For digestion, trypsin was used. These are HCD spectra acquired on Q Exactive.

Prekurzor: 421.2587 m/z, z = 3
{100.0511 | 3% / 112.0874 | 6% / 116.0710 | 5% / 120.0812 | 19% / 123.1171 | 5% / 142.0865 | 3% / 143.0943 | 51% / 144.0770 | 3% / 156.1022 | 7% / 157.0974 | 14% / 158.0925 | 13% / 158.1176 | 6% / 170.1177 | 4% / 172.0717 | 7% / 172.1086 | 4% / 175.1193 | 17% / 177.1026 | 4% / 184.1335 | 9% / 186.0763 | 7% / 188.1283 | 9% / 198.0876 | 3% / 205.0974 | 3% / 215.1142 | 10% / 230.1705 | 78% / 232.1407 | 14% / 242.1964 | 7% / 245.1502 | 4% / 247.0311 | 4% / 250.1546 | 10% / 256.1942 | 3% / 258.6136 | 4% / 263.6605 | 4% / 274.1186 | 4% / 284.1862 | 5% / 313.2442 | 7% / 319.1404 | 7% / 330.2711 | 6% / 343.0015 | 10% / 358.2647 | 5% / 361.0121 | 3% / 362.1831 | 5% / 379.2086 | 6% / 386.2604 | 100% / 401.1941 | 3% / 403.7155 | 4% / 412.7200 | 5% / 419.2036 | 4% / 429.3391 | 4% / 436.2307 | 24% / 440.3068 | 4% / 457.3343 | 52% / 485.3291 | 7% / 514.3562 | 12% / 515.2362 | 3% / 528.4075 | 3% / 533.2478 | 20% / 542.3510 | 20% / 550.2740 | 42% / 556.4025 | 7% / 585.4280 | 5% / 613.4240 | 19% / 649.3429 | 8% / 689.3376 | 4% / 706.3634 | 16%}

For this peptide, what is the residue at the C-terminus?
Arginine, R.

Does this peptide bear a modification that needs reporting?
Yes: a TMT 6/10/11-plex tag on K2.

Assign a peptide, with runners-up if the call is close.
VK(tmt)VGVNGFGR
Confidence in the match: very high
Next best: none in contention

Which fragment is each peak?
mz,ion
112.0874,imm. R-17
120.0812,imm. F
158.0925,y1-17
175.1193,y1
215.1142,y2-17
230.1705,intact tag
232.1407,y2
319.1404,int. NGF
362.1831,y3-17
379.2086,y3
419.2036,y4-17
429.3391,a2
436.2307,y4
440.3068,b2-17
457.3343,b2
514.3562,int. K(tmt)VG
528.4075,a3
533.2478,y5-17
550.2740,y5
556.4025,b3
585.4280,a4
613.4240,b4
649.3429,y6
689.3376,y7-17
706.3634,y7